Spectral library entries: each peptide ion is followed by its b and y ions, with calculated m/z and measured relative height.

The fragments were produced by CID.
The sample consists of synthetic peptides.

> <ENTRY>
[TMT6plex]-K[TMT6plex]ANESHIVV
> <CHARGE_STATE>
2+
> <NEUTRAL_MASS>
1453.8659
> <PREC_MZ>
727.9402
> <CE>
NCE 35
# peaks
1. 451.279	3 <b_4^2>
2. 494.795	3 <b_5^2>
3. 554.330	7 <y_5>
4. 563.324	70 <b_6^2>
5. 587.428	2 <b_1>
6. 619.867	100 <b_7^2>
7. 669.401	88 <b_8^2>
8. 683.372	3 <y_6>
9. 901.551	3 <b_4>
10. 988.583	2 <b_5>
//

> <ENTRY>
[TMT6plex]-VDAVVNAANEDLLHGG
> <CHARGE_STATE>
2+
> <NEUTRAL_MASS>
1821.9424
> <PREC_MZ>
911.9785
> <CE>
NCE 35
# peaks
1. 270.120	8 <y_3>
2. 329.239	5 <b_1>
3. 383.204	5 <y_4>
4. 444.266	16 <b_2>
5. 496.288	7 <y_5>
6. 498.741	2 <y_10^2>
7. 515.303	12 <b_3>
8. 555.762	1 <y_11^2>
9. 605.297	1 <y_12^2>
10. 611.315	6 <y_6>
11. 614.371	25 <b_4>
12. 654.831	2 <y_13^2>
13. 690.349	3 <y_14^2>
14. 713.440	29 <b_5>
15. 740.357	7 <y_7>
16. 747.863	4 <y_15^2>
17. 827.482	20 <b_6>
18. 845.952	86 <b_14^2>
19. 854.400	11 <y_8>
20. 874.462	100 <b_15^2>
21. 898.520	15 <b_7>
22. 925.437	5 <y_9>
23. 969.557	16 <b_8>
24. 996.474	4 <y_10>
25. 1083.600	8 <b_9>
26. 1110.517	10 <y_11>
27. 1209.586	7 <y_12>
28. 1212.642	9 <b_10>
29. 1308.654	4 <y_13>
30. 1327.669	21 <b_11>
31. 1379.691	9 <y_14>
32. 1440.753	17 <b_12>
33. 1494.718	5 <y_15>
34. 1553.837	45 <b_13>
//

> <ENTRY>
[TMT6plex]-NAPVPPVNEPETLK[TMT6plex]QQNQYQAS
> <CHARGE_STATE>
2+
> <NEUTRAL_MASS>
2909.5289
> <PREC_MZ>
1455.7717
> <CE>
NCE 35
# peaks
1. 415.250	6 <b_2>
2. 468.209	2 <y_4>
3. 512.303	8 <b_3>
4. 611.371	73 <b_4>
5. 708.424	2 <b_5>
6. 805.477	1 <b_6>
7. 904.545	10 <b_7>
8. 966.428	2 <y_8>
9. 973.062	4 <b_14^2>
10. 1018.588	9 <b_8>
11. 1037.091	5 <b_15^2>
12. 1053.537	3 <y_16^2>
13. 1101.120	10 <b_16^2>
14. 1102.063	2 <y_17^2>
15. 1147.631	34 <b_9>
16. 1150.590	100 <y_18^2>
17. 1158.142	14 <b_17^2>
18. 1200.124	2 <y_19^2>
19. 1222.171	17 <b_18^2>
20. 1248.650	7 <y_20^2>
21. 1284.169	8 <y_21^2>
22. 1303.703	20 <b_19^2>
23. 1323.685	17 <y_9>
24. 1367.732	38 <b_20^2>
25. 1373.726	9 <b_11>
26. 1403.250	32 <b_21^2>
27. 1436.770	3 <y_10>
28. 1474.774	1 <b_12>
29. 1537.817	12 <y_11>
30. 1587.858	8 <b_13>
31. 1763.913	45 <y_13>
32. 1892.955	8 <y_14>
33. 1945.116	7 <b_14>
//

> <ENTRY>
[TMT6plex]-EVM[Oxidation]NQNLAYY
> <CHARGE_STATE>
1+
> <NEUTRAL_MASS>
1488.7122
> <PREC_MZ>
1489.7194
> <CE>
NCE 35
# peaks
1. 458.281	3 <b_2>
2. 605.317	5 <b_3>
3. 719.360	3 <b_4>
4. 847.418	11 <b_5>
5. 961.461	21 <b_6>
6. 1032.446	1 <y_8>
7. 1074.545	51 <b_7>
8. 1131.514	1 <y_9>
9. 1145.582	83 <b_8>
10. 1308.646	100 <b_9>
//

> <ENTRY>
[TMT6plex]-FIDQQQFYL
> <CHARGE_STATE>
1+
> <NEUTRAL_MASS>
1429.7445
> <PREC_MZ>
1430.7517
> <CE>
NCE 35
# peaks
1. 490.323	8 <b_2>
2. 605.350	66 <b_3>
3. 733.408	18 <b_4>
4. 861.467	33 <b_5>
5. 989.525	67 <b_6>
6. 1136.594	100 <b_7>
7. 1299.657	96 <b_8>
//

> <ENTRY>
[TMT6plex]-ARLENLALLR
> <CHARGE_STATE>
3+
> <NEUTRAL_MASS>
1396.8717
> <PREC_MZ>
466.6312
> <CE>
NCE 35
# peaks
1. 175.119	16 <y_1>
2. 229.158	5 <b_2^2>
3. 288.203	4 <y_2>
4. 301.207	2 <b_1>
5. 350.221	14 <b_4^2>
6. 401.287	15 <y_3>
7. 407.243	11 <b_5^2>
8. 472.324	15 <y_4>
9. 499.303	48 <b_7^2>
10. 555.845	100 <b_8^2>
11. 585.408	14 <y_5>
12. 612.387	42 <b_9^2>
13. 699.435	16 <b_4>
14. 828.494	2 <y_7>
15. 941.578	3 <y_8>
16. 997.599	3 <b_7>
17. 1110.683	5 <b_8>
//

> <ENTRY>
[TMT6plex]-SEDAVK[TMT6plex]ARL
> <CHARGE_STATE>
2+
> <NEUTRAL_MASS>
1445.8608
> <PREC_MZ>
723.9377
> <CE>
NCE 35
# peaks
1. 317.202	5 <b_1>
2. 359.240	2 <y_3>
3. 443.805	27 <y_6^2>
4. 446.245	13 <b_2>
5. 501.319	9 <y_7^2>
6. 544.821	3 <b_6^2>
7. 561.272	100 <b_3>
8. 565.840	1 <y_8^2>
9. 580.340	5 <b_7^2>
10. 632.309	7 <b_4>
11. 658.390	75 <b_8^2>
12. 716.498	26 <y_4>
13. 731.377	4 <b_5>
14. 815.566	5 <y_5>
15. 886.604	93 <y_6>
16. 1001.630	16 <y_7>
17. 1088.635	4 <b_6>
18. 1130.673	5 <y_8>
19. 1159.672	3 <b_7>
//

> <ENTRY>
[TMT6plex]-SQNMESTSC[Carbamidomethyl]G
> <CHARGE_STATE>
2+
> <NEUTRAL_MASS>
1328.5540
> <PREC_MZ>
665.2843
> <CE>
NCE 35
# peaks
1. 236.070	37 <y_2>
2. 323.102	35 <y_3>
3. 424.150	16 <y_4>
4. 445.261	6 <b_2>
5. 511.182	43 <y_5>
6. 559.304	12 <b_3>
7. 640.224	24 <y_6>
8. 690.344	29 <b_4>
9. 771.265	6 <y_7>
10. 819.387	73 <b_5>
11. 885.308	4 <y_8>
12. 906.419	35 <b_6>
13. 1007.467	90 <b_7>
14. 1094.499	100 <b_8>
//

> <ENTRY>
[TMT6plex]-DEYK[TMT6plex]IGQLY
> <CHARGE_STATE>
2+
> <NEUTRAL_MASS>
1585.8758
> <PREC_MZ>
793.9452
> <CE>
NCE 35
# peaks
1. 345.197	9 <b_1>
2. 474.240	9 <b_2>
3. 497.784	18 <b_4^2>
4. 554.326	19 <b_5^2>
5. 582.837	10 <b_6^2>
6. 637.303	5 <b_3>
7. 646.866	100 <b_7^2>
8. 703.408	42 <b_8^2>
9. 950.587	7 <y_6>
10. 994.561	5 <b_4>
11. 1107.645	3 <b_5>
12. 1113.651	9 <y_7>
13. 1164.667	3 <b_6>
14. 1242.693	7 <y_8>
15. 1292.725	1 <b_7>
//

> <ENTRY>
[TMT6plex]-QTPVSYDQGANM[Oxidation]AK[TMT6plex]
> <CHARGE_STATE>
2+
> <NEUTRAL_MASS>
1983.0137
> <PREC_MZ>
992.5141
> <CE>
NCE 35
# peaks
1. 358.229	20 <b_1>
2. 459.276	30 <b_2>
3. 655.398	20 <b_4>
4. 742.430	10 <b_5>
5. 836.450	10 <y_6>
6. 905.493	10 <b_6>
7. 964.508	60 <y_7>
8. 1020.520	100 <b_7>
9. 1079.535	10 <y_8>
10. 1148.578	10 <b_8>
11. 1329.631	20 <y_10>
12. 1525.752	40 <y_12>
13. 1626.799	20 <y_13>
//